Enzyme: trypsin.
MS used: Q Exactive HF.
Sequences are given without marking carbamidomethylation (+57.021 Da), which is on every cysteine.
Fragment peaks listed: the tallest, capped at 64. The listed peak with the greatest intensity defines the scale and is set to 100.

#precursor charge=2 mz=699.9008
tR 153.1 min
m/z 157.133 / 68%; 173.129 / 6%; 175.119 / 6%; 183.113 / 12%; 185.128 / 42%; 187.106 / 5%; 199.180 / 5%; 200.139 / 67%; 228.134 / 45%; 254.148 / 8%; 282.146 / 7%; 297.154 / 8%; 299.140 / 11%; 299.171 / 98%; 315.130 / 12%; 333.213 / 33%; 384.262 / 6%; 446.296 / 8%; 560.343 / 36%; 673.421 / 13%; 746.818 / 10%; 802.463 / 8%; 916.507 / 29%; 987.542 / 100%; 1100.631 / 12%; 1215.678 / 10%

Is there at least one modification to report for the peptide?
None to report.

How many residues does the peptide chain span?
Length: 13 residues.

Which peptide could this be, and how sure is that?
ALNIANEINLSVK (99%)

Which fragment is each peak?
157.133 [a2], 185.128 [b2], 187.106 [int SV], 200.139 [int LN-CO], 228.134 [int LN], 282.146 [b3-NH3], 299.171 [b3], 315.130 [int ANE], 333.213 [y3], 446.296 [y4], 560.343 [y5], 673.421 [y6], 802.463 [y7], 916.507 [y8], 987.542 [y9], 1100.631 [y10]